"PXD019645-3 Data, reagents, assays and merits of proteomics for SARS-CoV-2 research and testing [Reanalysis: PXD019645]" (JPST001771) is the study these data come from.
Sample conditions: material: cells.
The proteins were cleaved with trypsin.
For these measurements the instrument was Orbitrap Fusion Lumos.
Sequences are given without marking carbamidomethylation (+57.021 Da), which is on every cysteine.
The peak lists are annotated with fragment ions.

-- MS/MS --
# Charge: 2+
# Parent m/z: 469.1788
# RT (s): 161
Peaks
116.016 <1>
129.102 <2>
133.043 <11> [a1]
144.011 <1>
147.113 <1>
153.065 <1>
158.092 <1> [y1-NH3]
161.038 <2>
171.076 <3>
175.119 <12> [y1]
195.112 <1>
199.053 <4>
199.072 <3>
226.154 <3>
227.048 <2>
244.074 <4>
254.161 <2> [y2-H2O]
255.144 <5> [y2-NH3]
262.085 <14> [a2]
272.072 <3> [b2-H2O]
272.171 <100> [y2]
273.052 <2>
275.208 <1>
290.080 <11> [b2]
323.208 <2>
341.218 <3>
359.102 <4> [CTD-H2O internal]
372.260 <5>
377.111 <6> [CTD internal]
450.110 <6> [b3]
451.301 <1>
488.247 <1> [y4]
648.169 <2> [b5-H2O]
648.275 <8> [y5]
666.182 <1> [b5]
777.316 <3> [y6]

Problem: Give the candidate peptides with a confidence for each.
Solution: CECTDPR [99%]

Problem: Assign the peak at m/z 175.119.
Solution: Peak m/z 175.119 -> y1: the last residue (R), charge 1+.

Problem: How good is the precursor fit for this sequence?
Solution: Calculation gives m/z 469.1788, hence an error of +0.1 ppm.